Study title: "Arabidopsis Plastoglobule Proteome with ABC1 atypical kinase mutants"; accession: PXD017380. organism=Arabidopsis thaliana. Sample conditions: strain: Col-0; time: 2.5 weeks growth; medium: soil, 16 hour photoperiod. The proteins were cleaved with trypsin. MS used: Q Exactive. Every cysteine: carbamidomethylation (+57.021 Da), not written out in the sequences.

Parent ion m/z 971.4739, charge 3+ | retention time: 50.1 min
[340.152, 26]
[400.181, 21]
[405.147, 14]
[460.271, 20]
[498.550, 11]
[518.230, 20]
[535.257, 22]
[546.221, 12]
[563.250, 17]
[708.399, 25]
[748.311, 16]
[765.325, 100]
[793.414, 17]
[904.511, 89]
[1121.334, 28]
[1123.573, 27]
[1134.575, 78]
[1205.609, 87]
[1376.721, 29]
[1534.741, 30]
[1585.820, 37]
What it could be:
- GNDLYPGGQYFDPLGLADDPVTFAELK (prob. 90%)
Mods: none
Molecular formula: C134H194N30O43
Monoisotopic mass: 2911.3916 Da
Mass error: +2.8 ppm
Source protein: Chlorophyll a-b binding protein 3, chloroplastic (LHCB3, Q9S7M0)
Organism: Arabidopsis thaliana
Stretches of unproven order: G1-L4, P6-D12, P13-L16, P20-V21, T22-F23, A24-K27
Fragment assignments:
mz,ion
904.511,y(8)
1205.609,y(11)
1134.575,y(10)
1585.820,y(15)
708.399,y(6)
400.181,b(4)
460.271,y(4)
793.414,y(15)(2+)
563.250,b(5)
546.221,b(5)-17